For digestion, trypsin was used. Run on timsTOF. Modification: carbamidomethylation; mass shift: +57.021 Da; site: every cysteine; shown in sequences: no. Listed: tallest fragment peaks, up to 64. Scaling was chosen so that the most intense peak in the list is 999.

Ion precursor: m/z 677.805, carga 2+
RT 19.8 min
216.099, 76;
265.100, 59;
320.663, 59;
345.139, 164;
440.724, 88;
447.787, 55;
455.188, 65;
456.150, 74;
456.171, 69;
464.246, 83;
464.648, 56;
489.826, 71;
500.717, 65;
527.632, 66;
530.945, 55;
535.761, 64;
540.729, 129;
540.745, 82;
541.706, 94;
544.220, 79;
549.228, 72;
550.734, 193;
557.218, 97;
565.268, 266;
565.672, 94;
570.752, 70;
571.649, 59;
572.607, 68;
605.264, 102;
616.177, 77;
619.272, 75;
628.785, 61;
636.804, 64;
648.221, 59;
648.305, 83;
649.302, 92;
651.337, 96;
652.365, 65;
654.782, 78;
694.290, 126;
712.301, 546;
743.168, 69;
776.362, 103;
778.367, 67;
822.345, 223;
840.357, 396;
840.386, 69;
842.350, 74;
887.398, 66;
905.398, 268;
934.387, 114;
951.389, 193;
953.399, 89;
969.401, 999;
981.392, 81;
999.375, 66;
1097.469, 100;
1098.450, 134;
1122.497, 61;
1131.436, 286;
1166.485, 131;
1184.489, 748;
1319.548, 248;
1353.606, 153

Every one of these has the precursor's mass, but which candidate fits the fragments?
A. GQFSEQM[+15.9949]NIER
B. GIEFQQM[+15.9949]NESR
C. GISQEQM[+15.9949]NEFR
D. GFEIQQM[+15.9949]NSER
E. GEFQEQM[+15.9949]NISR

Answer: C

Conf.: secure
Peak identities: 565.27 -> y4+; 712.30 -> y5+ +M[+15.9949]; 840.36 -> y6+ +Q; 969.40 -> y7+ +E; 1097.47 -> y8+ +Q; 549.23 -> y8++; 1184.49 -> y9+ +S; 648.31 -> y5-CH4SO+; 694.29 -> y5-H2O+; 776.36 -> y6-CH4SO+; 822.35 -> y6-H2O+; 905.40 -> y7-CH4SO+; 951.39 -> y7-H2O+; 1166.49 -> y9-H2O+; 345.14 -> internal SQE